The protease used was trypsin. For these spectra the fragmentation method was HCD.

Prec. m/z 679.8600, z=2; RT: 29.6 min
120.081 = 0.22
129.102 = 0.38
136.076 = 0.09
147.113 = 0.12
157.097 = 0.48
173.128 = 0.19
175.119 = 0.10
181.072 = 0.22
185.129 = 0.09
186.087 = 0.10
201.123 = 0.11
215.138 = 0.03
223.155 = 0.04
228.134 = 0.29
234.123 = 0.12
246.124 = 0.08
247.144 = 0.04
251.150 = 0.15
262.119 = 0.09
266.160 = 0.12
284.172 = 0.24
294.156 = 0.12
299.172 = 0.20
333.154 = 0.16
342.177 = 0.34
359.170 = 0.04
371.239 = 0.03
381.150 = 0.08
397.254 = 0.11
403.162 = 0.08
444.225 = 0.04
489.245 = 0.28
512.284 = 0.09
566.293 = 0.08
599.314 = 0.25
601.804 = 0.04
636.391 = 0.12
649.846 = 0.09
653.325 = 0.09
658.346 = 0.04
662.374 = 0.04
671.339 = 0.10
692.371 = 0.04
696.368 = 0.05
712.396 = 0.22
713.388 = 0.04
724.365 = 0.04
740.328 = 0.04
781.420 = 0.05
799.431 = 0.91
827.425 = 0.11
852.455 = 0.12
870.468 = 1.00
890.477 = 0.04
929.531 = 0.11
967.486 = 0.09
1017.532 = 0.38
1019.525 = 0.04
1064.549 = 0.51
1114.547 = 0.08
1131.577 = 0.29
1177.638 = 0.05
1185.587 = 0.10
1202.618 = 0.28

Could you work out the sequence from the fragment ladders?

From precursor m/z 679.8600 and charge 2+, the neutral mass comes to 1357.705 Da.

With water plus a proton (19.018) as the starting point, the y ladder from the C-terminus reads:
y1 147.113: +128.095 = K
y2 284.172: +137.059 = H
y3 397.254: +113.082 = L/I
y4 512.284: +115.030 = D
y5 599.314: +87.030 = S
y6 712.396: +113.082 = L/I
y7 799.431: +87.035 = S
y8 870.468: +71.037 = A
y9 1017.532: +147.064 = F
y10 1131.577: +114.045 = N
y11 1202.618: +71.041 = A
From the final y ion to the full peptide (MH+): 156.09 = a mass that would fit R, or G + V

Start at 1.007 (a proton) and follow the b series from the N-terminus:
b(n) 157.097: +156.090 = a mass that would fit R, or G + V
b(n) 228.134: +71.037 = A
b(n) 342.177: +114.043 = N
b(n) 489.245: +147.068 = F

Reading, N- to C-terminus: [156.090]ANFASLSDLHK (unresolved stretches are given as masses). L = Leu or Ile.

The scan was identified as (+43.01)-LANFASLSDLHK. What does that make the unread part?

(+43.01)-L weighs 156.090, for the gap of 156.090.
Whole peptide: calculated 1357.699 Da, measured 1357.705.

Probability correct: 99%
Peaks accounted for: 870.468 -> y8+, 799.431 -> y7+, 157.097 -> b1+, 129.102 -> a1+, 1017.532 -> y9+, 342.177 -> b3+, 228.134 -> b2+, 1131.577 -> y10+, 489.245 -> b4+, 1202.618 -> y11+, 599.314 -> y5+, 284.172 -> y2+, 120.081 -> imm. F, 712.396 -> y6+, 173.128 -> internal SL-CO, 333.154 -> internal ANF, 251.150 -> internal LH, 852.455 -> y8-H2O+, 234.123 -> internal NF-CO, 147.113 -> y1+, 266.160 -> y2-H2O+, 397.254 -> y3+, 201.123 -> internal SL, 186.087 -> internal AN, 671.339 -> precursor-NH3++, 1185.587 -> y11-NH3+, 512.284 -> y4+, 262.119 -> internal NF, 1114.547 -> y10-NH3+, 566.293 -> y10++, 781.420 -> y7-H2O+, 223.155 -> internal LH-CO